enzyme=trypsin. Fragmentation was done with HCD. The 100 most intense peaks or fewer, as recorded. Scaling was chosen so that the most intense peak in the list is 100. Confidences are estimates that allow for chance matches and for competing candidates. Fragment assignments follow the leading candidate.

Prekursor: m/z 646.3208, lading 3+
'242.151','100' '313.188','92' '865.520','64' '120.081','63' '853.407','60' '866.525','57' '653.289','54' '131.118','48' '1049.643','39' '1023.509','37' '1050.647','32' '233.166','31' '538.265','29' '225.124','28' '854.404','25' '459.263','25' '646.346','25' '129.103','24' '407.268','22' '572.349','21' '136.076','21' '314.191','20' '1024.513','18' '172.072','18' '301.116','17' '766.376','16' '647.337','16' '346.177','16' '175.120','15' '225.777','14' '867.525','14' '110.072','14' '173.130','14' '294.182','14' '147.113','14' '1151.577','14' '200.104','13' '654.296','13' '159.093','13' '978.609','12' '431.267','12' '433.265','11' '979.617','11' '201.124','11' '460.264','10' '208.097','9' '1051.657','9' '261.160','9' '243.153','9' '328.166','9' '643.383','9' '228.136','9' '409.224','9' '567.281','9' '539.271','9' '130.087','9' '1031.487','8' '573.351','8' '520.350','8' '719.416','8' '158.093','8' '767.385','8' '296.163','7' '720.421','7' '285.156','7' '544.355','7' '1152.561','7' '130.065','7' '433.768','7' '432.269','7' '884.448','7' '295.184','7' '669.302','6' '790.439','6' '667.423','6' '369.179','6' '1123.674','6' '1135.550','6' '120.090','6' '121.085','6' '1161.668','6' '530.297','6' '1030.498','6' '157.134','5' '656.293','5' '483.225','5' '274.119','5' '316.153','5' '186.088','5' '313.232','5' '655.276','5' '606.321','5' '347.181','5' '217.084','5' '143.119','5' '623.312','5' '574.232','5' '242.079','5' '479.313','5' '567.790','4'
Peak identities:
mz,ion
120.081,imm(F)
121.085,imm(F) M+1
158.093,y1-NH3+
159.093,imm(W)
172.072,b2+
175.120,y1+
285.156,internal-VQG
301.116,b3+
316.153,internal-SID
409.224,y3+
538.265,y4+
539.271,y4+ M+1
567.281,y10-H2O++
574.232,b5+
653.289,y5+
654.296,y5+ M+1
669.302,b6-H2O+
766.376,y6+
767.385,y6+ M+1
853.407,y7+
854.404,y7+ M+1
1023.509,y9+
1024.513,y9+ M+1
1151.577,y10+
Best hit: NGEWSIVQGLSIDEFSR
Confidence: 0.99
Other possibilities: n/a
Mods: none
Mass error: +4.1 ppm
Intensity explained: 29%
Bond coverage: 11 of 16
Observed mass: 1935.941 Da